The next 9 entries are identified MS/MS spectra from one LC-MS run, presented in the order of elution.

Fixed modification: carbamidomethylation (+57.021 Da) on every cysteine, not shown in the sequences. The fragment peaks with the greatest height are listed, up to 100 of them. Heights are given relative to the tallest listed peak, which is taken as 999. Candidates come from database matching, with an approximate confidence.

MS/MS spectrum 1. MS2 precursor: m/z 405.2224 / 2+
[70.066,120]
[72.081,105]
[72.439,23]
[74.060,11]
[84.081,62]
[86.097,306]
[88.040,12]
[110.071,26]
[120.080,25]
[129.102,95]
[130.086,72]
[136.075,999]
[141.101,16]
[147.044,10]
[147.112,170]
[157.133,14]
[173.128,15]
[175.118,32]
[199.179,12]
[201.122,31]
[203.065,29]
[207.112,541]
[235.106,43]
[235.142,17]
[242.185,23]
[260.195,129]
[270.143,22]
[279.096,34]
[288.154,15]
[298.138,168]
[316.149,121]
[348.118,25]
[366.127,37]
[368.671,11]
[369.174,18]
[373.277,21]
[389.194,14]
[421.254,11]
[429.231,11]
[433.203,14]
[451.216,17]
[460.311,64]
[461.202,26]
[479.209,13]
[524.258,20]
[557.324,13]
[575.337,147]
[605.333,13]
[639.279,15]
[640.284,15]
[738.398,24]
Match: AYDSLIK, 99%
Explained intensity: 84%
From protein: HEAT repeat domain-containing protein (NITMOv2_4495, A0A0K2GJ17)
Observed mass: 808.430 Da
Fragment ions: imm. K-NH3 (84.081); imm. L/I (86.097); imm. D (88.040); y1-H2O (129.102); y1-NH3 (130.086); imm. Y (136.075); y1 (147.112); int(SL-CO) (173.128); int(SL) (201.122); int(DS) (203.065); a2 (207.112); b2 (235.106); y2-H2O (242.185); y2 (260.195); int(YD) (279.096); int(DSL-H2O) (298.138); int(DSL) (316.149); int(YDS-H2O) (348.118); int(YDS) (366.127); y3 (373.277); int(DSLI) (429.231); y4 (460.311); int(YDSL) (479.209); y5-H2O (557.324); y5 (575.337); y6 (738.398)

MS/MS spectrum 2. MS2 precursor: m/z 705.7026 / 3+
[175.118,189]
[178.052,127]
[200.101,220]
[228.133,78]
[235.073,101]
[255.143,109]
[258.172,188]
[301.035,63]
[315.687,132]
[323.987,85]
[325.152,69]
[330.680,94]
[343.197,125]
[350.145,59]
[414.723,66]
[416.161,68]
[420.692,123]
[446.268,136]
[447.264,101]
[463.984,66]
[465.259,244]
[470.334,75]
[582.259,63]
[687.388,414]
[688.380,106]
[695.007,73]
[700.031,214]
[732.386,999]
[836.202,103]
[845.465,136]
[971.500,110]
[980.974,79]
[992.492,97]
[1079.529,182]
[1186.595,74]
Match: RPPTHAVSQPDAIDDAIRR, 90%
Explained intensity: 23%
From protein: Squalene--hopene cyclase (shc, A0A0K2G895)
Observed mass: 2114.086 Da
Fragment ions: y1 (175.118); y4(2+) (258.172); y5(2+) (315.687); b6(2+) (330.680); b8-H2O(2+) (414.723); y8(2+) (465.259); precursor-NH3(3+) (700.031); b11 (1186.595)
Likely co-fragmented peptide: AAGMSM(+15.99)IPTSTGAAK/2 at m/z 705.34, with b3 (200.101); y8 (732.386); y9 (845.465); y11 (1079.529)

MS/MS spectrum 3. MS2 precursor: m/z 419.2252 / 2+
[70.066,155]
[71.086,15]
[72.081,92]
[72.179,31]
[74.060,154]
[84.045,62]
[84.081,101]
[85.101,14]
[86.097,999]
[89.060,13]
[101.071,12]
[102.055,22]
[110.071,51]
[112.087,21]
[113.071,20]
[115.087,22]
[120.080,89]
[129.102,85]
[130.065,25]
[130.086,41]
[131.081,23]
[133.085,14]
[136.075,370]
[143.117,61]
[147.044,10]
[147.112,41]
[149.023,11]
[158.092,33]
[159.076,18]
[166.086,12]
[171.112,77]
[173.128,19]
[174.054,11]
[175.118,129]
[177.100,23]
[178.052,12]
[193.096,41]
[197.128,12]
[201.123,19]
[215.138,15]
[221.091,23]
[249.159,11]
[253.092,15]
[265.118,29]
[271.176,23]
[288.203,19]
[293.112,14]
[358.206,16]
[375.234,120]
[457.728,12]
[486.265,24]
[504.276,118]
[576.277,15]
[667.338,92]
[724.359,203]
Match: LGYESLR, 99%
Explained intensity: 68%
From protein: 1-deoxy-D-xylulose 5-phosphate reductoisomerase (dxr, A0A0K2GA35)
Observed mass: 836.436 Da
Fragment ions: imm. E-H2O (84.045); imm. L/I (86.097); imm. E (102.055); imm. R-NH3 (112.087); imm. Y (136.075); a2 (143.117); y1-NH3 (158.092); b2 (171.112); int(SL-CO) (173.128); y1 (175.118); int(GY-CO) (193.096); int(SL) (201.123); int(GY) (221.091); int(YE-CO) (265.118); y2-NH3 (271.176); y2 (288.203); int(YE) (293.112); y3-NH3 (358.206); y3 (375.234); y4-H2O (486.265); y4 (504.276); y5 (667.338); y6 (724.359)

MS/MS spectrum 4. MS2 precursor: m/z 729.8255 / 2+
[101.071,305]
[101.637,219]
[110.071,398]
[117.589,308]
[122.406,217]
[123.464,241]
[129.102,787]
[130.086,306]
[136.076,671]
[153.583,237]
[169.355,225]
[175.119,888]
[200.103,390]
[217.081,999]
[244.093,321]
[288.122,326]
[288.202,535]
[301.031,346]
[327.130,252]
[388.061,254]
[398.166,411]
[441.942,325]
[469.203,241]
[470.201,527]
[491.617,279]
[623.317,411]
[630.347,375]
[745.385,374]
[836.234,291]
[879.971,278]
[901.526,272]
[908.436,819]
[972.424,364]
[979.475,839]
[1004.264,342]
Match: TDAGAAYDATVTM(+15.99)R, 90%
Explained intensity: 37%
From protein: 3-isopropylmalate dehydratase large subunit (leuC, A0A0K2GK01)
Observed mass: 1457.636 Da
Fragment ions: imm. Y (136.076); y1 (175.119); int(AGA) (200.103); b2 (217.081); int(DAG) (244.093); b3 (288.122); b4-H2O (327.130); b5-H2O (398.166); b6-H2O (469.203); y5 (623.317); y7-CH4SO (745.385)

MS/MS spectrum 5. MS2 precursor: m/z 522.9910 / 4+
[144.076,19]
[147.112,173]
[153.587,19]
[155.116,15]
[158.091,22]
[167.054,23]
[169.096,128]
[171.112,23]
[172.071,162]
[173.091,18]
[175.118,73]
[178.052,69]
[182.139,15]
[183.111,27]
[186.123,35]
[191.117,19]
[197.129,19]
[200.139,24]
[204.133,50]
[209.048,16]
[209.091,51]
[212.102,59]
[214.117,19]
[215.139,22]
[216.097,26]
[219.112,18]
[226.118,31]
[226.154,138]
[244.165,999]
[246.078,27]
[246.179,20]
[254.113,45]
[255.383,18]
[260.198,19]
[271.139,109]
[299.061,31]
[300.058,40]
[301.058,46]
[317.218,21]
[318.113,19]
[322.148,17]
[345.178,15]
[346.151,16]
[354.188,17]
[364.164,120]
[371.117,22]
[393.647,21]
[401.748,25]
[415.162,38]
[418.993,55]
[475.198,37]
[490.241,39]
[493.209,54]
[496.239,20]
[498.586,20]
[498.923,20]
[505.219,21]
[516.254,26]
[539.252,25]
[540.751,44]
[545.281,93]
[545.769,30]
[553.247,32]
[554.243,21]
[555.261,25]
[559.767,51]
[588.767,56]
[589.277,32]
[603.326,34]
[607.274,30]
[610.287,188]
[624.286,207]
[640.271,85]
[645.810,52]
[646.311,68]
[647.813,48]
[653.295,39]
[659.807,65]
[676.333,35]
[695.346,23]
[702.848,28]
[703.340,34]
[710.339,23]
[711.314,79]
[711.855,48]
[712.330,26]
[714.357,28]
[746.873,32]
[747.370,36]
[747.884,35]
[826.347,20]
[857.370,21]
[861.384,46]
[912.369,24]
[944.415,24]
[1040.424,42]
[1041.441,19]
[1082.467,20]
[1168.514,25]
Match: NGVPAMDVHKDDVAFECGK, 99%
Explained intensity: 24%
From protein: Dihydroxy-acid dehydratase (ilvD, A0A0K2GGT9)
Observed mass: 2087.935 Da
Fragment ions: a2 (144.076); y1 (147.112); b2 (172.071); y2-H2O (186.123); y2 (204.133); b3-NH3 (254.113); b3 (271.139); int(AMD) (318.113); y3-H2O (346.151); y3 (364.164); int(PAMD) (415.162); y4-H2O (475.198); y4 (493.209); b10-H2O(2+) (516.254); b6-NH3 (553.247); y5 (640.271); y11(2+) (653.295); y6 (711.314); y15(2+) (861.384); y9 (1040.424); y10 (1168.514)

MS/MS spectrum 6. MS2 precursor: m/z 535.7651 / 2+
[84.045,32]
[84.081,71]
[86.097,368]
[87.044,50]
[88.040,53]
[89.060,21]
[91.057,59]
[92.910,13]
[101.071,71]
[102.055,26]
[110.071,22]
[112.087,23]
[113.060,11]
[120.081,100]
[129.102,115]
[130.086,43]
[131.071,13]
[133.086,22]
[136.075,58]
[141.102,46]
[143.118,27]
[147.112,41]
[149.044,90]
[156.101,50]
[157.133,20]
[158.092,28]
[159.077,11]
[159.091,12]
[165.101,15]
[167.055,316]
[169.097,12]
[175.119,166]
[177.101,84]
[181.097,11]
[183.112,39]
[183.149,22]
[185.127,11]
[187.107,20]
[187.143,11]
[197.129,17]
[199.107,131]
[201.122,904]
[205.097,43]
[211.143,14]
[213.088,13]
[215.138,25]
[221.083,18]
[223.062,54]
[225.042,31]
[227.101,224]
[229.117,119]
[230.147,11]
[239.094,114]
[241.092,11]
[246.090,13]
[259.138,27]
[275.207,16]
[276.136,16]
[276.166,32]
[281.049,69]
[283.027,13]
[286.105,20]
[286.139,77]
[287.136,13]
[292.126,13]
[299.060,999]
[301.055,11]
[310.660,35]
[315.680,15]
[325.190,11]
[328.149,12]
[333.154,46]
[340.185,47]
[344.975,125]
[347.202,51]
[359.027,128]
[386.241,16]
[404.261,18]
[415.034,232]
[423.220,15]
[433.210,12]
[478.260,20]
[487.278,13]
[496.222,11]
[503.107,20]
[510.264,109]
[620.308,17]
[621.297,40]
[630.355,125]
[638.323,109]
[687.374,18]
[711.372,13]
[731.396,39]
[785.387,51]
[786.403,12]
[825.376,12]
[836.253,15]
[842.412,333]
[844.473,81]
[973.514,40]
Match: DIGFQYATR, 99%
Explained intensity: 40%
From protein: DNA-directed RNA polymerase subunit beta' (rpoC, A0A0K2G9J9)
Observed mass: 1069.516 Da
Fragment ions: imm. Q-NH3 (84.045); imm. L/I (86.097); a1 (88.040); imm. Q (101.071); imm. R-NH3 (112.087); imm. F (120.081); imm. Y (136.075); y1-NH3 (158.092); y1 (175.119); a2 (201.122); b2 (229.117); y2-NH3 (259.138); y2 (276.166); b3 (286.139); y5-H2O(2+) (310.660); int(GFQ) (333.154); y3 (347.202); b4 (433.210); y4 (510.264); y5-H2O (620.308); y5-NH3 (621.297); y5 (638.323); y6 (785.387); y7 (842.412)

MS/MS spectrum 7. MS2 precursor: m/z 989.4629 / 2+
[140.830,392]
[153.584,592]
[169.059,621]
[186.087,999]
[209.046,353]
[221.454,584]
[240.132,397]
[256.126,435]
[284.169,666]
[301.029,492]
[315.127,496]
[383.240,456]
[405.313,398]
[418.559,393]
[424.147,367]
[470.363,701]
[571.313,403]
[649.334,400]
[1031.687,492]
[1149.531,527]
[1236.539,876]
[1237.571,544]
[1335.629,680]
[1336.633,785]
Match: GQEASGIVSGDGDQFFVHK, 90%
Explained intensity: 40%
From protein: Amidophosphoribosyltransferase (purF, A0A0K2GAX0)
Observed mass: 1976.911 Da
Fragment ions: b2-NH3 (169.059); b2 (186.087); y2 (284.169); b3 (315.127); y3 (383.240); y10 (1149.531); y12 (1335.629); y12 13C (1336.633)

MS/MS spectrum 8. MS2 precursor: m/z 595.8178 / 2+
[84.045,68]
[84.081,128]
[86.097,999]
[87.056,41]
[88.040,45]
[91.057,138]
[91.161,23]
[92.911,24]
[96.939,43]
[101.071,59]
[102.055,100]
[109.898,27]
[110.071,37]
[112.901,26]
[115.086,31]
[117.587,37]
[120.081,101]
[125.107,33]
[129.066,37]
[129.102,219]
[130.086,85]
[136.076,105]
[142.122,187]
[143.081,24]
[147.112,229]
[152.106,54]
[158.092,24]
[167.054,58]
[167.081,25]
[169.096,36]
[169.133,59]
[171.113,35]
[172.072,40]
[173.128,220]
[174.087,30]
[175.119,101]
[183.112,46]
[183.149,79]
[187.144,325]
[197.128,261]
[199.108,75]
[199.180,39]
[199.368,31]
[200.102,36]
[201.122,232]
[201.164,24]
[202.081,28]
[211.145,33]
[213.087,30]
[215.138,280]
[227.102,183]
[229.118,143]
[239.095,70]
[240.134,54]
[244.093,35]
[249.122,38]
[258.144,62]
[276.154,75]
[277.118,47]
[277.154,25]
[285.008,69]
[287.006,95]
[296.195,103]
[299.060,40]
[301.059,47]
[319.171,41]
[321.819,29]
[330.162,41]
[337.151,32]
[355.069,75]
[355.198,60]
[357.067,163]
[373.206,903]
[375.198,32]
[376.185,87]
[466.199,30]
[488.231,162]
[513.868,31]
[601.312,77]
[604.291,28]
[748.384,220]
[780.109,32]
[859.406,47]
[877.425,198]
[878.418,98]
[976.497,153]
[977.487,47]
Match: LTVEFIDPEK, 99%
Explained intensity: 69%
From protein: Uncharacterized protein (NITMOv2_1173, A0A0K2G9R6)
Observed mass: 1189.621 Da
Fragment ions: imm. E-H2O (84.045); imm. K-NH3 (84.081); imm. L/I (86.097); imm. D (88.040); imm. E (102.055); imm. F (120.081); y1-H2O (129.102); y1-NH3 (130.086); y1 (147.112); int(TV-CO) (173.128); int(TV-H2O) (183.112); a2 (187.144); b2-H2O (197.128); int(PE-CO) (199.108); int(TV) (201.122); int(DP) (213.087); b2 (215.138); int(PE) (227.102); int(VE) (229.118); int(EF-CO) (249.122); y2-H2O (258.144); y2 (276.154); int(EF) (277.118); b3-H2O (296.195); int(TVE) (330.162); y3-H2O (355.198); y3 (373.206); int(VEF) (376.185); y4 (488.231); y5 (601.312); y6 (748.384); y7 (877.425); y8 (976.497)

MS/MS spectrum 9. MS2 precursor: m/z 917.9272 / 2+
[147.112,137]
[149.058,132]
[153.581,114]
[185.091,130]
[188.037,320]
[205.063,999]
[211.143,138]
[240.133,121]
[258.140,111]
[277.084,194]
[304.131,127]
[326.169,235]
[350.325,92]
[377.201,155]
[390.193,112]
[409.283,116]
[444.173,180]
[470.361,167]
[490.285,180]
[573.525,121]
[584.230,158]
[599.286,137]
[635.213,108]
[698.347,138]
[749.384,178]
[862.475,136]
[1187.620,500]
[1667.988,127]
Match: GM(+15.99)VGDGDPLDICVLTEK, 99%
Explained intensity: 64%
From protein: inorganic diphosphatase (ppa, A0A0K2GBL8)
Observed mass: 1833.840 Da
Fragment ions: y1 (147.112); b2 (205.063); int(PL) (211.143); b3-CH4SO (240.133); y2-H2O (258.140); b3 (304.131); int(DPL) (326.169); y3 (377.201); y4 (490.285); b7-CH4SO (584.230); int(PLDIC) (599.286); int(PLDICV) (698.347); y6 (749.384); y7 (862.475); y10 (1187.620)

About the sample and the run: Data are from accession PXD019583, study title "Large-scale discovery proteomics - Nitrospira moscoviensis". Organism: Nitrospira moscoviensis. The sample: run type: fraction series; strain: M-1; genome: NZ_CP011801.1; material: cells; medium: NOB mineral salts medium with nitrite; setting: membrane bioreactor, steady state; extract: soluble protein fraction, high pH reversed-phase fractionated; fraction: high pH fraction 3. Cleaved with trypsin. The mass spectrometer used for acquisition was Q Exactive.